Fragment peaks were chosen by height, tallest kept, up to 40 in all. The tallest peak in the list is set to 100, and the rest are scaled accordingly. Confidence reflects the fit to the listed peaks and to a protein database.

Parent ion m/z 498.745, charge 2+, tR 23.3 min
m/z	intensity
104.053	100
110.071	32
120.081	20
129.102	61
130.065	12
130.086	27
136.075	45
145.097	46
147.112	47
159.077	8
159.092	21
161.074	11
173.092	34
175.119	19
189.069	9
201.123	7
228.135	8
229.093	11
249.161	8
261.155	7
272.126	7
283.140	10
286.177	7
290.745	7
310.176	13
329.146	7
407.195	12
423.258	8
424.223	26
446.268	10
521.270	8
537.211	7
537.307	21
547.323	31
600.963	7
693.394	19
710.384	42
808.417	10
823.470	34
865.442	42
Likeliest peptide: MGDGVINYK, 0.99
Elemental formula: C43H69N11O14S
Share of listed intensity explained: 54%
Precursor neutral mass: 995.475 Da
Identified fragments:
m/z 147.112: y1
m/z 310.176: y2
m/z 424.223: y3
m/z 537.307: y4
m/z 693.394: y6
m/z 808.417: y7
m/z 865.442: y8
m/z 189.069: b2
m/z 129.102: y1-H2O
m/z 130.086: y1-NH3
m/z 407.195: y3-NH3
m/z 161.074: a2
m/z 228.135: internal IN
m/z 272.126: internal DGV
m/z 329.146: internal GDGV
m/z 104.053: M immonium
m/z 136.075: Y immonium

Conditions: Conditions of this sample: organism: Plasmodium falciparum. The peptides result from digestion with trypsin. Peptides were fragmented with HCD.